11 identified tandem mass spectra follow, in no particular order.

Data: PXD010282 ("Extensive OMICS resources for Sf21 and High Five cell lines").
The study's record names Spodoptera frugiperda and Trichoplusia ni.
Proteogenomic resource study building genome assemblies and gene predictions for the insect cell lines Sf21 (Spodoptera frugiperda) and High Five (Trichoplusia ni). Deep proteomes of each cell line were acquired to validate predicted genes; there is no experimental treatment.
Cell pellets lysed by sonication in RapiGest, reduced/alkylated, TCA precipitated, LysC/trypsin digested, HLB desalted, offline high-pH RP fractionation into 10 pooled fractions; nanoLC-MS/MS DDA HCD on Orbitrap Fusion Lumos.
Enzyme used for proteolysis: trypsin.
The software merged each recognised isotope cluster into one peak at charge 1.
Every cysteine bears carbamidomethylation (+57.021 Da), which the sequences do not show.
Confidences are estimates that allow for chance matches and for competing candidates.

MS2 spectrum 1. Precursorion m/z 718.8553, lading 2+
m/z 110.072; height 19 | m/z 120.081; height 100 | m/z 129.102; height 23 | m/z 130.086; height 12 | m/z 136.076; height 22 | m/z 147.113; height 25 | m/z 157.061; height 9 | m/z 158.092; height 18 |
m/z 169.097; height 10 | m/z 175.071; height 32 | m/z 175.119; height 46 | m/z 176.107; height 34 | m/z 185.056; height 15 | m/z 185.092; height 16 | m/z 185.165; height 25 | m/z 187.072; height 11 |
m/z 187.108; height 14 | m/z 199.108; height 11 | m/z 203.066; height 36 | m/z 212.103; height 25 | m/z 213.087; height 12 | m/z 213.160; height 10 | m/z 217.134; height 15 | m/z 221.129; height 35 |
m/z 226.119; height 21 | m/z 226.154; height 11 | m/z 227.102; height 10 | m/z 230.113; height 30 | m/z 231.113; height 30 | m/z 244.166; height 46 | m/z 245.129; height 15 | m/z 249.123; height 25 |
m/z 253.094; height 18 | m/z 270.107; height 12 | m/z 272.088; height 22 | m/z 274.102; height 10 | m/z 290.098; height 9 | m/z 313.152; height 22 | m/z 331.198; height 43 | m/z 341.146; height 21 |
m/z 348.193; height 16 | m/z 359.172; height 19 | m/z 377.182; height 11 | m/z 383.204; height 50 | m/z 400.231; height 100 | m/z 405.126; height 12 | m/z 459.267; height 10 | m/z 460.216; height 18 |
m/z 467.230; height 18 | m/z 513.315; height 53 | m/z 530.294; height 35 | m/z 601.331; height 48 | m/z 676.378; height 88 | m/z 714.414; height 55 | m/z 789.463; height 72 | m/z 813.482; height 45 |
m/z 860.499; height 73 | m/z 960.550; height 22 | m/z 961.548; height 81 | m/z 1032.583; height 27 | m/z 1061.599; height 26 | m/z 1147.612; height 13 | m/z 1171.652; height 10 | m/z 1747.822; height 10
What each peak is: 175.119 is y1, 400.231 is y3, 513.315 is y4, 676.378 is y5, 789.463 is y6, 860.499 is y7, 961.548 is y8, 1032.583 is y9, 1147.612 is y10, 203.066 is b2, 290.098 is b3, 405.126 is b4, 158.092 is y1-NH3, 383.204 is y3-NH3, 185.056 is b2-H2O, 272.088 is b3-H2O, 175.071 is a2, 187.072 is DA internal, 226.119 is PQ internal, 274.102 is SDA internal, 348.193 is ALY internal, 136.076 is imm. Y
What it could be:
  DSSDATALYLPQR, probability 0.99
Mods: none
Formula: C61H97N17O23
Mass error: +1.2 ppm
Order not fixed by the main ion series: D1-S2, P11-Q12

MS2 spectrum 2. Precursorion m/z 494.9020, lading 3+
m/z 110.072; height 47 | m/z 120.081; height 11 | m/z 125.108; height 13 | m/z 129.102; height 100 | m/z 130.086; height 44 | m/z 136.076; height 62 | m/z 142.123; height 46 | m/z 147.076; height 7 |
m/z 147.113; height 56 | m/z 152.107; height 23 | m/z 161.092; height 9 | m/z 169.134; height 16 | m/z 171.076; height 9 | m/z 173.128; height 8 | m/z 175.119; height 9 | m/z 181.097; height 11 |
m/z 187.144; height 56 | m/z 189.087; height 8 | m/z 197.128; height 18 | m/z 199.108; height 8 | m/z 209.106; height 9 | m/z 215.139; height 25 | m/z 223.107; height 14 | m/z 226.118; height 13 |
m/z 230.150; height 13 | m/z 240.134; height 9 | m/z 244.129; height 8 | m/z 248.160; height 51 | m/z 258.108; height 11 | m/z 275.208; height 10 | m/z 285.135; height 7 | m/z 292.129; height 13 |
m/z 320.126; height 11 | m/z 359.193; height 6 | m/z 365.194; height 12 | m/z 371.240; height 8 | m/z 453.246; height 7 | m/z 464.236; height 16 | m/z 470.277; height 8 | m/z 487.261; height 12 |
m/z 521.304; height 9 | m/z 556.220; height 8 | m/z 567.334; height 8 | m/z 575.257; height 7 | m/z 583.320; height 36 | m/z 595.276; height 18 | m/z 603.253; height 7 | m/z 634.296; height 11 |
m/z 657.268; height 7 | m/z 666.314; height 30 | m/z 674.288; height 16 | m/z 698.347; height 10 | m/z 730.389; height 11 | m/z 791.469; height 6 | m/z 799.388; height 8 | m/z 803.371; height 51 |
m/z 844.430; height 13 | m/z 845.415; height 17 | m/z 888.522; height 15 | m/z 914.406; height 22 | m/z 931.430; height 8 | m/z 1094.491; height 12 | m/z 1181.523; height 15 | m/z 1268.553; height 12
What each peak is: 147.113 is y1, 248.160 is y2, 464.236 is y4, 595.276 is y5, 666.314 is y6, 803.371 is y7, 931.430 is y8, 1094.491 is y9, 1181.523 is y10, 1268.553 is y11, 215.139 is b2, 129.102 is y1-H2O, 130.086 is y1-NH3, 230.150 is y2-H2O, 359.193 is y3-H2O, 914.406 is y8-NH3, 197.128 is b2-H2O, 187.144 is a2, 161.092 is TS-CO internal, 171.076 is TS-H2O internal, 189.087 is TS internal, 292.129 is YQ internal, 110.072 is imm. H, 136.076 is imm. Y
What it could be:
  LTSSYQHAMSETK, probability 0.99
Mods: none
Formula: C62H99N17O23S
Mass error: +1.4 ppm
Order not fixed by the main ion series: L1-T2, S10-E11

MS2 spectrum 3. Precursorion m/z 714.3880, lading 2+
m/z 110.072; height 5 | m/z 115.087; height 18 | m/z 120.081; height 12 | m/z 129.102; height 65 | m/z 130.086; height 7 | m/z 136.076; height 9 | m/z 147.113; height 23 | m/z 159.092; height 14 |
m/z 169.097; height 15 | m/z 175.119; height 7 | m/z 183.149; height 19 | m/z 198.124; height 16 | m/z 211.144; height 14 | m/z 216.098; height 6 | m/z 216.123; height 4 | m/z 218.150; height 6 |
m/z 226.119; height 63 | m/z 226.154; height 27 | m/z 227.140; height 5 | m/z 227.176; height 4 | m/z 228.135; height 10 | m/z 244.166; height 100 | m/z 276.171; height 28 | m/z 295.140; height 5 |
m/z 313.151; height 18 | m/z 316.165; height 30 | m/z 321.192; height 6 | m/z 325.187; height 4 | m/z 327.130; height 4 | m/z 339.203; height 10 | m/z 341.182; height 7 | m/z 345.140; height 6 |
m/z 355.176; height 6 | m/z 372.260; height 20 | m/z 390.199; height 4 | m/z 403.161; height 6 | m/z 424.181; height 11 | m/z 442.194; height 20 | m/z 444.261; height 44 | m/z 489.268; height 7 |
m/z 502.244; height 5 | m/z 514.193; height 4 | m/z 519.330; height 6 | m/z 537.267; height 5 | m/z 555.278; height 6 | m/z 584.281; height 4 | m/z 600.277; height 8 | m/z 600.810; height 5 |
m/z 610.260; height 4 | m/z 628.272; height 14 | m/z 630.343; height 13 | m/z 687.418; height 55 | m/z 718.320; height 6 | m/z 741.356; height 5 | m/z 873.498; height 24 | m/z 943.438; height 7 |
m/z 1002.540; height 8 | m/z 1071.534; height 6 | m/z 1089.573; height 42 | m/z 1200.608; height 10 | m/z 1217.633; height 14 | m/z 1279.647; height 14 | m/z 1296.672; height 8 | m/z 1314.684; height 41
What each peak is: 147.113 is y1, 244.166 is y2, 372.260 is y3, 519.330 is y4, 687.418 is y6, 873.498 is y7, 1002.540 is y8, 1089.573 is y9, 1217.633 is y10, 1314.684 is y11, 211.144 is b2, 339.203 is b3, 555.278 is b5, 741.356 is b6, 129.102 is y1-H2O, 130.086 is y1-NH3, 226.154 is y2-H2O, 227.140 is y2-NH3, 1200.608 is y10-NH3, 600.810 is y10-NH3^2+, 1296.672 is y11-H2O, 321.192 is b3-H2O, 537.267 is b5-H2O, 183.149 is a2, 169.097 is PA internal, 198.124 is PQ-CO internal, 216.098 is QS internal, 226.119 is PQ internal, 276.171 is FK internal, 295.140 is PQS-H2O internal, 313.151 is PQS internal, 316.165 is PAF internal, 327.130 is QSE-H2O internal, 345.140 is QSE internal, 355.176 is WPA internal, 403.161 is SEW internal, 442.194 is PQSE internal, 444.261 is PAFK internal, 502.244 is WPAF internal, 628.272 is PQSEW internal, 120.081 is imm. F, 159.092 is imm. W
What it could be:
  IPQSEWPAFKPK, probability 0.99
Mods: none
Formula: C69H102N16O17
Mass error: +0.4 ppm
Order not fixed by the main ion series: P7-A8

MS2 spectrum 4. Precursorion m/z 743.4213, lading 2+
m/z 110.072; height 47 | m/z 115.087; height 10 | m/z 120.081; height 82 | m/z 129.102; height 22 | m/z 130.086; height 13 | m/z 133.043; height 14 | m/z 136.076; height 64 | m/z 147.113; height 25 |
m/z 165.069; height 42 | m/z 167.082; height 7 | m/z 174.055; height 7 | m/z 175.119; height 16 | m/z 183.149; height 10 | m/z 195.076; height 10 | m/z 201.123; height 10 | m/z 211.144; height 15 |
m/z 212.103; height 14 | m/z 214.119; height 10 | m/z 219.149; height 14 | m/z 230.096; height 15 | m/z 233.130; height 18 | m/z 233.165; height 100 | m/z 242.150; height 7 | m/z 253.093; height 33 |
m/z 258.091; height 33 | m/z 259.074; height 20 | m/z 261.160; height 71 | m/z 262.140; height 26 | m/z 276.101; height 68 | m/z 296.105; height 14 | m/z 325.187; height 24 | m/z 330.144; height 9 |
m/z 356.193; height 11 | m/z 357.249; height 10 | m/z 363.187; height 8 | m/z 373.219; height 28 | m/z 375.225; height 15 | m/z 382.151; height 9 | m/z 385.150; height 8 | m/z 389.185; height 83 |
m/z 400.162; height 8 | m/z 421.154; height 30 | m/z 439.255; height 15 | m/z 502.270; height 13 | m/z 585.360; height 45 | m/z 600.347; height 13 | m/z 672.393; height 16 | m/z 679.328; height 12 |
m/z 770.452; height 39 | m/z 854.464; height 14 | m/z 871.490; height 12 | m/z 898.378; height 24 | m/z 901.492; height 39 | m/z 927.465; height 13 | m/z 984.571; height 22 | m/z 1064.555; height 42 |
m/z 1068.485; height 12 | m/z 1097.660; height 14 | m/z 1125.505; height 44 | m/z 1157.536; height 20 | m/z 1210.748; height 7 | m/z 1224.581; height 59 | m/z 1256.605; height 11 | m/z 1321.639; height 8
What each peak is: 147.113 is y1, 262.140 is y2, 375.225 is y3, 585.360 is y5, 672.393 is y6, 871.490 is y8, 984.571 is y9, 1097.660 is y10, 1210.748 is y11, 276.101 is b2, 389.185 is b3, 502.270 is b4, 129.102 is y1-H2O, 130.086 is y1-NH3, 854.464 is y8-NH3, 212.103 is b2-CH4SO, 258.091 is b2-H2O, 259.074 is b2-NH3, 325.187 is b3-CH4SO, 439.255 is PLID internal
What it could be:
  M[Oxidation]QLLIQASPLIDK, probability 0.99
Mods: oxidation on M1
Formula: C66H116N16O20S
Mass error: +0.5 ppm
Order not fixed by the main ion series: M1-Q2, Q6-A7, P9-L10

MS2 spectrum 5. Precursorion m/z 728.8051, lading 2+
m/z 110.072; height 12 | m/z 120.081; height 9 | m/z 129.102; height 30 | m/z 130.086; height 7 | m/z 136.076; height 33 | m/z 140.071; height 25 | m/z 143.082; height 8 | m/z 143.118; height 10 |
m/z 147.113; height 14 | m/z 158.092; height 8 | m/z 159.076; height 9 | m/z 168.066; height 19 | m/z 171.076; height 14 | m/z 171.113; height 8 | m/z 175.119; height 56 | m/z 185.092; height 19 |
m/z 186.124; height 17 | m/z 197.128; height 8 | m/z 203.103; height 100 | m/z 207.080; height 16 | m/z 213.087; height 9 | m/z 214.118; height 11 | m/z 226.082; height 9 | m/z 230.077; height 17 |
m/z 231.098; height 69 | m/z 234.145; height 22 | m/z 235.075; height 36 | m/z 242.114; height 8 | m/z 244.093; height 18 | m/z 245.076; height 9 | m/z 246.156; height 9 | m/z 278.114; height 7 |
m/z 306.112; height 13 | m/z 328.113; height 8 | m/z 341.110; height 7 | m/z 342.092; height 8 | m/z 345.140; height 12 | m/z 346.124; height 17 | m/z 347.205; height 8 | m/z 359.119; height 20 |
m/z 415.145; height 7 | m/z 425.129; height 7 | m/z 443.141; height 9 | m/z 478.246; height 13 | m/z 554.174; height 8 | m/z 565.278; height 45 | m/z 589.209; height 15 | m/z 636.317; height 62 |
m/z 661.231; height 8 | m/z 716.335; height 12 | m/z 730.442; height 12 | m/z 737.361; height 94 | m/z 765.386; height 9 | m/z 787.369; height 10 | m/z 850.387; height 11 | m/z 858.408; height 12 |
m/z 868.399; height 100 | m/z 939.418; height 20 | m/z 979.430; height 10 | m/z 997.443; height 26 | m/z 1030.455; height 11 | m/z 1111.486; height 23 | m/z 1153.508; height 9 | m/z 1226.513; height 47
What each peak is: 175.119 is y1, 246.156 is y2, 347.205 is y3, 478.246 is y4, 565.278 is y5, 636.317 is y6, 737.361 is y7, 868.399 is y8, 997.443 is y9, 1111.486 is y10, 1226.513 is y11, 231.098 is b2, 346.124 is b3, 589.209 is b5, 158.092 is y1-NH3, 850.387 is y8-H2O, 979.430 is y9-H2O, 213.087 is b2-H2O, 328.113 is b3-H2O, 443.141 is b4-NH3, 203.103 is a2, 159.076 is AS internal, 226.082 is NE-H2O internal, 230.077 is DN internal, 244.093 is NE internal, 245.076 is ED internal, 341.110 is EDN-H2O internal, 359.119 is EDN internal
What it could be:
  TEDNEMTASMTAR, probability 0.99
Mods: none
Formula: C55H93N17O25S2
Mass error: -0.9 ppm
From protein: MAP7 domain-containing protein 1 isoform X1 (LOC118278271, A0A9R0DHD3)
Location: 504-516
Order not fixed by the main ion series: T1-E2

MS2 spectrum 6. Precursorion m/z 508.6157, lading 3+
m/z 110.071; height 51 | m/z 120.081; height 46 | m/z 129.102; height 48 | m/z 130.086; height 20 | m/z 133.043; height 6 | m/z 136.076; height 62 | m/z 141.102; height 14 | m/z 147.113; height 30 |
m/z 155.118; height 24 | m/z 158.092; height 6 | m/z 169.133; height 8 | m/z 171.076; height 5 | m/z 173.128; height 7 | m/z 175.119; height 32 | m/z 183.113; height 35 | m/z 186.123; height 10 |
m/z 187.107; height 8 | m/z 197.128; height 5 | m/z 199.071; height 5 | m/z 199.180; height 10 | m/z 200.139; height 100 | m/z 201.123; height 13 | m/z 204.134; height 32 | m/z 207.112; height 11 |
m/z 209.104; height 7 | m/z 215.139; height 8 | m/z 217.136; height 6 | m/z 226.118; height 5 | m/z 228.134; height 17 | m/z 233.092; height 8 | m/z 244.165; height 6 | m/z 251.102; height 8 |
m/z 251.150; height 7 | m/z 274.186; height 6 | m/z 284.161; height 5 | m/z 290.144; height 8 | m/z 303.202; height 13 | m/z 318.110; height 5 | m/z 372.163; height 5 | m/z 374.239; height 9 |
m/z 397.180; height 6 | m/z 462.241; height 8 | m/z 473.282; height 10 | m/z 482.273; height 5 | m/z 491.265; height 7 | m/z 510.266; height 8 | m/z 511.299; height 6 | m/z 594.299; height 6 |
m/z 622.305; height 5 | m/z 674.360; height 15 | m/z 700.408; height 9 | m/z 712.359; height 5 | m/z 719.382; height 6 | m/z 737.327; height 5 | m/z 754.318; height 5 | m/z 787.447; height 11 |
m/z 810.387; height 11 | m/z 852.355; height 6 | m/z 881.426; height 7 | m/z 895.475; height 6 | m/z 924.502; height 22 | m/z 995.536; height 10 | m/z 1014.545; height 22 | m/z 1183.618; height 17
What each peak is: 147.113 is y1, 204.134 is y2, 303.202 is y3, 374.239 is y4, 511.299 is y5, 674.360 is y6, 787.447 is y7, 924.502 is y8, 995.536 is y9, 1183.618 is y11, 228.134 is b2, 129.102 is y1-H2O, 130.086 is y1-NH3, 186.123 is y2-H2O, 187.107 is y2-NH3, 719.382 is b7-H2O, 200.139 is a2, 173.128 is IS-CO internal, 183.113 is IS-H2O internal, 201.123 is IS internal, 209.104 is AH internal, 251.150 is HI internal, 372.163 is YHA internal, 397.180 is STAH internal, 110.071 is imm. H, 136.076 is imm. Y
What it could be:
  NIISTAHIYHAVGK, probability 0.99
Mods: none
Formula: C69H110N20O19
Mass error: -0.2 ppm
From protein: Ribonuclease P protein subunit p30 (LOC118268496, A0A2H1WQR8)
Location: 172-185
Order not fixed by the main ion series: N1-I2, S4-T5

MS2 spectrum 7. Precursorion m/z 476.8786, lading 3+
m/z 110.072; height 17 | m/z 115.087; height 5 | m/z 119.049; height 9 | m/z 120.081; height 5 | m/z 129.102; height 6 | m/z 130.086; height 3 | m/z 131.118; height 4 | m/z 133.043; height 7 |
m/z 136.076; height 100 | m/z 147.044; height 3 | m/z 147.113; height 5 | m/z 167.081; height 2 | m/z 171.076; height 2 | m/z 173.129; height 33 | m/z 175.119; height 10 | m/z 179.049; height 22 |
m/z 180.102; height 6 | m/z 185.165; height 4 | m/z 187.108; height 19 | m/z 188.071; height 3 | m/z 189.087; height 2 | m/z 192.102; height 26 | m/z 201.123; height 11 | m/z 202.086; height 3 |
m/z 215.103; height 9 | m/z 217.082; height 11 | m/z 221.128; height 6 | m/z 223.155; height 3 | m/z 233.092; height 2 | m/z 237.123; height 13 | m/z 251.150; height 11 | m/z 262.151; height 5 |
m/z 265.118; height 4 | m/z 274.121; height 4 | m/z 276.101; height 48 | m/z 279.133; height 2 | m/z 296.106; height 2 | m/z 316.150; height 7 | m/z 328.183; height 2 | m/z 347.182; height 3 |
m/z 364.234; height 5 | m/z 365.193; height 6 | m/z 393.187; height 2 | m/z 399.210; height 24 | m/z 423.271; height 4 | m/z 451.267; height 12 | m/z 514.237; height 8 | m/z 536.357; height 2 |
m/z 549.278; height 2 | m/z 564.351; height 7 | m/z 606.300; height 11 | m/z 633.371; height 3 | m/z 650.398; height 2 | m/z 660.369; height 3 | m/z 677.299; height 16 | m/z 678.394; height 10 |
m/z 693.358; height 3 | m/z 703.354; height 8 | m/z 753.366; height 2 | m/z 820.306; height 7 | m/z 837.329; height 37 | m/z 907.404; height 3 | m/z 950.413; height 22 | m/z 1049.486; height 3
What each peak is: 175.119 is y1, 262.151 is y2, 399.210 is y3, 514.237 is y4, 677.299 is y5, 837.329 is y6, 950.413 is y7, 1049.486 is y8, 265.118 is b2, 820.306 is y6-NH3, 237.123 is a2, 187.108 is DV-CO internal, 189.087 is TD-CO internal, 215.103 is DV internal, 217.082 is TD internal, 274.121 is LC internal, 316.150 is TDV internal, 110.072 is imm. H, 133.043 is imm. C(cam), 136.076 is imm. Y
What it could be:
  YTDVLCYDHSR, probability 0.99
Mods: only the fixed ones
Formula: C61H89N17O21S
Mass error: +0.0 ppm
Order not fixed by the main ion series: Y1-T2

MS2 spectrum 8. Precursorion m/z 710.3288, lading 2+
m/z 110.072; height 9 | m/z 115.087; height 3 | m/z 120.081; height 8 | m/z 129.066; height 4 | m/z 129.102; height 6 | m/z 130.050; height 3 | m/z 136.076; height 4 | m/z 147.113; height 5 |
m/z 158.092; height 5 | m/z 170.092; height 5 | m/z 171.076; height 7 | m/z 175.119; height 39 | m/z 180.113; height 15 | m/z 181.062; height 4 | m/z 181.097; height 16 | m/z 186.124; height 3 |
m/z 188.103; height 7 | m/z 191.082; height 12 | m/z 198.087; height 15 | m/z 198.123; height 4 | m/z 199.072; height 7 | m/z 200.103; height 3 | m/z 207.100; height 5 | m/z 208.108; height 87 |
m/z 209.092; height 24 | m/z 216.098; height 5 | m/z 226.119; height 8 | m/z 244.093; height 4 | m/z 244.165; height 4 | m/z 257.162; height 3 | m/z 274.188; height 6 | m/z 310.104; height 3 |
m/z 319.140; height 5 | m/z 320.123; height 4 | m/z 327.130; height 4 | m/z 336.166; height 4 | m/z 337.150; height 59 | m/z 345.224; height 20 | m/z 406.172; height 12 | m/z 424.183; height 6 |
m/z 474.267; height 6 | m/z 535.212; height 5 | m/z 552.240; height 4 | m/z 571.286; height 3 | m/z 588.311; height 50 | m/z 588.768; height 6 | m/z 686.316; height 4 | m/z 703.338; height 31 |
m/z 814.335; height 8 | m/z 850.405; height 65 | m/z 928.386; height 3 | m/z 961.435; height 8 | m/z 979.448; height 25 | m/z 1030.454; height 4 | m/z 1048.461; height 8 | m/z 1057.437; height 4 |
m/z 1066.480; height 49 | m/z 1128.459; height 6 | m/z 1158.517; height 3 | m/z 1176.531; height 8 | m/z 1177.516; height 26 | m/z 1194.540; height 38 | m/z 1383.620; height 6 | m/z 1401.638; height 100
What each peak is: 175.119 is y1, 274.188 is y2, 345.224 is y3, 474.267 is y4, 588.311 is y5, 703.338 is y6, 850.405 is y7, 979.448 is y8, 1066.480 is y9, 1194.540 is y10, 226.119 is b2, 158.092 is y1-NH3, 257.162 is y2-NH3, 571.286 is y5-NH3, 686.316 is y6-NH3, 961.435 is y8-H2O, 1048.461 is y9-H2O, 1176.531 is y10-H2O, 1177.516 is y10-NH3, 588.768 is y10-H2O^2+, 208.108 is b2-H2O, 209.092 is b2-NH3, 336.166 is b3-H2O, 337.150 is b3-NH3, 424.183 is b4-NH3, 552.240 is b5-H2O, 814.335 is b7-H2O, 928.386 is b8-H2O, 1128.459 is b10-H2O, 198.123 is a2, 188.103 is QS-CO internal, 198.087 is QS-H2O internal, 216.098 is QS internal, 244.093 is NE internal, 120.081 is imm. F
What it could be:
  QPQSEFDNEAVR, probability 0.99
Mods: none
Formula: C59H90N18O23
Mass error: +0.3 ppm
From protein: Protein MAK10 homolog (LOC118272777, A0A9R0DX20)
Location: 606-617
Order not fixed by the main ion series: Q1-P2

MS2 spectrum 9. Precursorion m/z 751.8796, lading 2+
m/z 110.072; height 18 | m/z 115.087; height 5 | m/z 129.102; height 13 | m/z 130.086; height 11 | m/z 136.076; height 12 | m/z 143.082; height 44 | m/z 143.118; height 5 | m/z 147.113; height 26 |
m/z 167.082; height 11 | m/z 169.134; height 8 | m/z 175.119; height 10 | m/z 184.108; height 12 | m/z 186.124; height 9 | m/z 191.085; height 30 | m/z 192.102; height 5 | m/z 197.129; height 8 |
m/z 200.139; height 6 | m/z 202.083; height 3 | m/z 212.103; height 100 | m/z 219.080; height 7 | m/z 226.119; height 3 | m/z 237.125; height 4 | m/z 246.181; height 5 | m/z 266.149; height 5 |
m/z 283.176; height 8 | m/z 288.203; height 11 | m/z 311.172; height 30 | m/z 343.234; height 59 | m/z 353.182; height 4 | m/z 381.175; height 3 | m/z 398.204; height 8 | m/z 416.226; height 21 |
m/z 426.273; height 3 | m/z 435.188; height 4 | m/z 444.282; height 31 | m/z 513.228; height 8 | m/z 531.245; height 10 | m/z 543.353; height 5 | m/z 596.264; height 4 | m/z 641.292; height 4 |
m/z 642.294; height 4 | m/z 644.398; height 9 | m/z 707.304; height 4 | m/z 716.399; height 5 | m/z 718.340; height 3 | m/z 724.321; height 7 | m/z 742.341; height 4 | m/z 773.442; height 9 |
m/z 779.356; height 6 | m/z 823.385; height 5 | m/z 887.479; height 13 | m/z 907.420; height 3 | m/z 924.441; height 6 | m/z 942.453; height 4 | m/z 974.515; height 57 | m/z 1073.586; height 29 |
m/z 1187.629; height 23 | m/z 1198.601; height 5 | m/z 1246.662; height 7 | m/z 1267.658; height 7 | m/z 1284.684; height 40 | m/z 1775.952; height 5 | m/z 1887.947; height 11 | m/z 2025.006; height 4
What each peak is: 147.113 is y1, 246.181 is y2, 343.234 is y3, 444.282 is y4, 543.353 is y5, 644.398 is y6, 773.442 is y7, 887.479 is y8, 974.515 is y9, 1073.586 is y10, 1187.629 is y11, 1284.684 is y12, 219.080 is b2, 129.102 is y1-H2O, 130.086 is y1-NH3, 426.273 is y4-H2O, 1267.658 is y12-NH3, 191.085 is a2, 169.134 is PV-CO internal, 184.108 is PN-CO internal, 197.129 is PV internal, 202.083 is SN internal, 212.103 is PN internal, 311.172 is PNV internal, 398.204 is PNVS internal, 641.292 is PNVSNE internal
What it could be:
  SMPNVSNETVTPVK, probability 0.99
Mods: none
Formula: C63H107N17O23S
Mass error: +0.0 ppm
Order not fixed by the main ion series: S1-M2

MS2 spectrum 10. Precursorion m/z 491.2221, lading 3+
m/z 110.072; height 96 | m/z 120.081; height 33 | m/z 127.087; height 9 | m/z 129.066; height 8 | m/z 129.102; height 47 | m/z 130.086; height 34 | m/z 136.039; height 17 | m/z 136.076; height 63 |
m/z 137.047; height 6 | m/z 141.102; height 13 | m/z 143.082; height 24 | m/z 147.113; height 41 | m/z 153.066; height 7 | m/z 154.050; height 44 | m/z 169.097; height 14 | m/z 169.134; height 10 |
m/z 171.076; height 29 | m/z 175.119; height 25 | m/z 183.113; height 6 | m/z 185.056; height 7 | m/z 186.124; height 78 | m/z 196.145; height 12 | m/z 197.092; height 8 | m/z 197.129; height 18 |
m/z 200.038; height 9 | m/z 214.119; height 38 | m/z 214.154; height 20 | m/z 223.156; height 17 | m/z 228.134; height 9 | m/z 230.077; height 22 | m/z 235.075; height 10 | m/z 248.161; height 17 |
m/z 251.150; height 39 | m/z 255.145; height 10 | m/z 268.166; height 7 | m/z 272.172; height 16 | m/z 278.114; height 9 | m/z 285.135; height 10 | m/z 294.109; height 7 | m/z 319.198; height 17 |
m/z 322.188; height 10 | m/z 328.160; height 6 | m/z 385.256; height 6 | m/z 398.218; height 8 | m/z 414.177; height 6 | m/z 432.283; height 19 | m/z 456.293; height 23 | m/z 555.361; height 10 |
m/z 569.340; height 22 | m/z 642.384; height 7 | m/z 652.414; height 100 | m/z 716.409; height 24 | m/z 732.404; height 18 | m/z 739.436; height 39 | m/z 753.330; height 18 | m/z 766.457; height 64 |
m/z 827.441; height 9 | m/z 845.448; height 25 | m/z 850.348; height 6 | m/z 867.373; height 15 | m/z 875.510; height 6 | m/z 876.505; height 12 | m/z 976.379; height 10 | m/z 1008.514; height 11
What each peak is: 147.113 is y1, 248.161 is y2, 319.198 is y3, 432.283 is y4, 569.340 is y5, 716.409 is y6, 845.448 is y7, 1008.514 is y8, 235.075 is b2, 129.102 is y1-H2O, 130.086 is y1-NH3, 827.441 is y7-H2O, 171.076 is b2-CH4SO, 976.379 is b8-CH4SO, 322.188 is HLA internal, 398.218 is FHL internal, 414.177 is EFH internal, 110.072 is imm. H, 120.081 is imm. F, 136.076 is imm. Y
What it could be:
  SM[Oxidation]DNYEFHLATK, probability 0.99
Mods: oxidation on M2
Formula: C64H94N16O22S
Mass error: -0.3 ppm
Order not fixed by the main ion series: S1-M2, D3-N4

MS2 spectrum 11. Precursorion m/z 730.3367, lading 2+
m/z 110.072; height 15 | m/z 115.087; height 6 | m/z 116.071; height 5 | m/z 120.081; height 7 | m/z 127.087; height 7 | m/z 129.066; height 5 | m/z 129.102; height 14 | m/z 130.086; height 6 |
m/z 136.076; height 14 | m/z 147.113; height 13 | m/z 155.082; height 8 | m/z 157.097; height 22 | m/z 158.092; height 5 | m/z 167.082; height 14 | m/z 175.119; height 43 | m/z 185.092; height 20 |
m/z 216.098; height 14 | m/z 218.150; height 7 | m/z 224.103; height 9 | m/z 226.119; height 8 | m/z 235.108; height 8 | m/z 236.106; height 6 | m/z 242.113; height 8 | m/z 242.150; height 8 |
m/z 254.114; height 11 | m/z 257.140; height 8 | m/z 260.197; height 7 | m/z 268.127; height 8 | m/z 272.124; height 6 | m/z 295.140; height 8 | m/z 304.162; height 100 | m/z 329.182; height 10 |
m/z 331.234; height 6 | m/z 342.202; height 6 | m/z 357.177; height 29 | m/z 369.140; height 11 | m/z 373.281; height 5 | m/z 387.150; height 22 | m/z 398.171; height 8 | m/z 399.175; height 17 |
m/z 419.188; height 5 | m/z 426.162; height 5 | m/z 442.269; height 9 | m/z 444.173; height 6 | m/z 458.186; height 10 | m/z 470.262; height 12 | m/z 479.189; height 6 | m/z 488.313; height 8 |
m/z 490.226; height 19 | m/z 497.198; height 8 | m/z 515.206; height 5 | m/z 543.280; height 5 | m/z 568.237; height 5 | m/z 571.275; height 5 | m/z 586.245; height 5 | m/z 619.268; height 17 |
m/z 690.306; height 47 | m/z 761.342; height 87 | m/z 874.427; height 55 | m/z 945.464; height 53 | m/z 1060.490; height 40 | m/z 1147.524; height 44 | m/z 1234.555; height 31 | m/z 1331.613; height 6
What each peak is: 175.119 is y1, 304.162 is y2, 419.188 is y3, 490.226 is y4, 619.268 is y5, 690.306 is y6, 761.342 is y7, 874.427 is y8, 945.464 is y9, 1060.490 is y10, 1147.524 is y11, 1234.555 is y12, 1331.613 is y13, 129.066 is b2, 226.119 is b3, 515.206 is b6, 586.245 is b7, 158.092 is y1-NH3, 295.140 is b4-H2O, 497.198 is b6-H2O, 568.237 is b7-H2O, 127.087 is GP-CO internal, 155.082 is GP internal, 157.097 is PS-CO internal, 167.082 is PS-H2O internal, 185.092 is PS internal, 224.103 is GPS-H2O internal, 242.113 is GPS internal, 254.114 is PSS-H2O internal, 272.124 is PSS internal, 387.150 is PSSD internal, 458.186 is PSSDA internal, 571.275 is PSSDAL internal
What it could be:
  AGPSSDALAAEADER, probability 0.99
Mods: none
Formula: C58H94N18O26
Mass error: +0.1 ppm
Order not fixed by the main ion series: A1-G2